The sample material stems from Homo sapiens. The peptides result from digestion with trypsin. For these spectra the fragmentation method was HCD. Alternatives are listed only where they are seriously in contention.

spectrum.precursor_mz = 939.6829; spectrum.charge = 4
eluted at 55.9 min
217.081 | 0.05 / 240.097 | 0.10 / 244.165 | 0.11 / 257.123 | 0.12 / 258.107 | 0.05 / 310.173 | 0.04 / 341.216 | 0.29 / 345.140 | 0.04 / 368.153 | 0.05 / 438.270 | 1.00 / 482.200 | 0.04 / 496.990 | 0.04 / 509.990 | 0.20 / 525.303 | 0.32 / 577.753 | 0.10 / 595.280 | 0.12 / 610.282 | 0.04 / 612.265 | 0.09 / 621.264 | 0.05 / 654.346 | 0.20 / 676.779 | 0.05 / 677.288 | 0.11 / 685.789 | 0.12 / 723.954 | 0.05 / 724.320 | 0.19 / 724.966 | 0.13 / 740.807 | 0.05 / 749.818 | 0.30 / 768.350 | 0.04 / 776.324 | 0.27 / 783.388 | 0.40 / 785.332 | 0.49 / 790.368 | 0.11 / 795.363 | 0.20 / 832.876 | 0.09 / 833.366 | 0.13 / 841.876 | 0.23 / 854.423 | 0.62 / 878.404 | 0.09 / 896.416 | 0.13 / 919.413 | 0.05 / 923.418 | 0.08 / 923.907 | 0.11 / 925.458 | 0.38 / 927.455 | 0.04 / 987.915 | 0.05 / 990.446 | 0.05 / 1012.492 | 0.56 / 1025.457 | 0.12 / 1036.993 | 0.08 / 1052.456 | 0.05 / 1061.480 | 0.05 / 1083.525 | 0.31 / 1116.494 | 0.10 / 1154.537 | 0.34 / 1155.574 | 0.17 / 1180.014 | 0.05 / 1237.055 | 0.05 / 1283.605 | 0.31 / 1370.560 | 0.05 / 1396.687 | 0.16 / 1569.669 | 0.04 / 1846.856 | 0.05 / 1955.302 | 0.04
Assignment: SAHGELEATEESEQALYEQQQLEAASAAEESPPPK at M+1 (high)
Mods: none
Chemical formula: C158H244N42O64
Calculated monoisotopic mass: 3753.7130 Da
Cleavages seen: 26 of 34
Protein: Zinc finger protein 76 (ZNF76, P36508)
Protein positions: 366-400
Taxon: Homo sapiens
Measured neutral mass: 3754.702 Da (M+1 peak)
Stretches of unproven order: S1-E5, E23-A24, P34-K35
Fragment matches:
mz,ion
438.270,y4
854.423,y8
1012.492,y10
785.332,b15++
783.388,y7
925.458,y9
525.303,y5
1283.605,y13
1083.525,y11
749.818,b14++
341.216,y3
776.324,b15-H2O++
841.876,b16++
654.346,y6
795.363,b8
724.320,b7
1396.687,y14
896.416,b9
833.366,b16-NH3++
685.789,b13++
1025.457,b10
257.123,internal QQ
595.280,b6
244.165,y2
577.753,b11++
240.097,internal EQ-H2O
612.265,b12-H2O++
832.876,b16-H2O++
878.404,b9-H2O
1036.993,y19++
923.418,b17++
740.807,b14-H2O++
1370.560,b13
217.081,internal ES
258.107,internal EQ
676.779,b13-H2O++
621.264,b12++
1180.014,b21++
987.915,b18++
345.140,internal SEQ
1569.669,b15
482.200,b5